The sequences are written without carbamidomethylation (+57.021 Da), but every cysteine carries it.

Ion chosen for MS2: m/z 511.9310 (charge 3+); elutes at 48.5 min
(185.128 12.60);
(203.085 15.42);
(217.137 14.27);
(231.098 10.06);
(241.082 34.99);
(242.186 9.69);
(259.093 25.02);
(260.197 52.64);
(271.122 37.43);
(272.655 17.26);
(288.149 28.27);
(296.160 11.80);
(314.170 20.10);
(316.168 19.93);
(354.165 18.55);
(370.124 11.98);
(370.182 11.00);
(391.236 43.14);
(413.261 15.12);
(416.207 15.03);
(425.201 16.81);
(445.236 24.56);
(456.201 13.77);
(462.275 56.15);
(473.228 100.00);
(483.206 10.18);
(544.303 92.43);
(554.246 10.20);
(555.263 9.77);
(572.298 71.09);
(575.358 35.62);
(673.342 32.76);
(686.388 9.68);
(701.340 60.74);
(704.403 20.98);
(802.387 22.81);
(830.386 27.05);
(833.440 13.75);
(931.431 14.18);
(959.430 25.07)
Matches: {"MRQGVEEELAMLK": 0.99}
Mods: none
Molecular formula: C64H112N18O21S2
Calculated monoisotopic mass: 1532.7691 Da
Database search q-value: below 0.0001
Order taken from the database: M1-R2, L12-K13
Annotation: {"260.197": "y2", "391.236": "y3", "462.275": "y4", "575.358": "y5", "704.403": "y6", "833.440": "y7", "288.149": "b2", "416.207": "b3", "473.228": "b4", "572.298": "b5", "701.340": "b6", "830.386": "b7", "959.430": "b8", "242.186": "y2-H2O", "686.388": "y6-H2O", "271.122": "b2-NH3", "456.201": "b4-NH3", "445.236": "a4", "544.303": "a5", "673.342": "a6", "802.387": "a7", "931.431": "a8", "185.128": "internal LA", "203.085": "internal AM", "231.098": "internal EE-CO", "241.082": "internal EE-H2O", "259.093": "internal EE", "296.160": "internal ELA-H2O", "314.170": "internal ELA", "316.168": "internal LAM"}

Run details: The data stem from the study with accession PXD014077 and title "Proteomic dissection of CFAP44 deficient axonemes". Species of origin: Leishmania mexicana MHOM/GT/2001/U1103. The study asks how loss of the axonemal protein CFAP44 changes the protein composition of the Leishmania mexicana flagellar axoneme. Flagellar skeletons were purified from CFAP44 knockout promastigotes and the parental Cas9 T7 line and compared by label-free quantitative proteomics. The sample: strain: MHOM/GT/2001/U1103 Cas9 T7; material: flagellar skeletons (axonemes) of promastigotes; genotype: parental (Cas9 T7); extract: detergent- and salt-insoluble flagellar skeleton fraction. For digestion, trypsin was used. The fragmentation method was HCD, and the measurements were made on Q Exactive.